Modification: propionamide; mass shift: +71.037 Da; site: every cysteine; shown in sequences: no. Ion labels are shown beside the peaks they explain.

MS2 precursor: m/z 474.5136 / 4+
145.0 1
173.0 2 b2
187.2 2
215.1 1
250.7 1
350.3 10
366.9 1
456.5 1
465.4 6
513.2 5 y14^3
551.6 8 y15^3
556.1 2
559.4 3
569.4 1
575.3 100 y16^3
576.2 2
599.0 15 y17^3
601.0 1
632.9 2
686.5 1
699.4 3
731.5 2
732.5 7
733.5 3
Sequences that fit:
  TAADASRPLLNVADPQKK	fairly high
PTMs: none; Error: -1.0 ppm; Share of listed intensity explained: 72%; Cleavages seen: 4 of 17

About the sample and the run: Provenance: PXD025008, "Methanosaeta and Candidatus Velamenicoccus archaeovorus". The sample: run type: fraction series; organism: Methanosaeta and Candidatus Velamenicoccus archaeovorus (enrichment culture); material: cells; medium: methanogenic medium with limonene as carbon source; extract: 10 000 S pellet (10kS cells); fraction: gel slice 10. The digest was prepared with trypsin. Instrument: LTQ Orbitrap Velos; fragmentation: CID. The fragment scans are low resolution (about ±0.5 m/z).